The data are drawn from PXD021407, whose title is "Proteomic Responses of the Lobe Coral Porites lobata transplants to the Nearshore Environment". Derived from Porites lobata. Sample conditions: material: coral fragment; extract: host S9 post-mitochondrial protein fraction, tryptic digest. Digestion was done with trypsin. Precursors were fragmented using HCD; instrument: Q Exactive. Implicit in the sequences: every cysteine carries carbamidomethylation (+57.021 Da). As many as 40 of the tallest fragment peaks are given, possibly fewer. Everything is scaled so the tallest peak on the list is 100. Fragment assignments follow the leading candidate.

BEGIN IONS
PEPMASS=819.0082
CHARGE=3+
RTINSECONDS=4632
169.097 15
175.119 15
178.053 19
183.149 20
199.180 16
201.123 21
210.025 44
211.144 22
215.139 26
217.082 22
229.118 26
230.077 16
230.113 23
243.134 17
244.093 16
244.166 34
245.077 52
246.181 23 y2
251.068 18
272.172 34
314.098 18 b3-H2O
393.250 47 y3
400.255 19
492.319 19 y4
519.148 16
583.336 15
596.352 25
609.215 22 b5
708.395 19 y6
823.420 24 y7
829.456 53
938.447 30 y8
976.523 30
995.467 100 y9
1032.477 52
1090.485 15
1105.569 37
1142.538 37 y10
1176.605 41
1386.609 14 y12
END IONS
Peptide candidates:
* DSENYSMEIDEFGDDTDVFVK (prob. 0.99)
Chemical formula: C105H151N23O43S; Calculated mass: 2454.0057 Da; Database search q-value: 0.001; Protein match: Uncharacterized protein (PLOB_00044706, A0ABN8PKG7); Protein positions: 75-95; Observed mass: 2454.003 Da; Residues whose order the peaks leave open: D1-Y5, S6-I9, D10-E11, T16-D17, V20-K21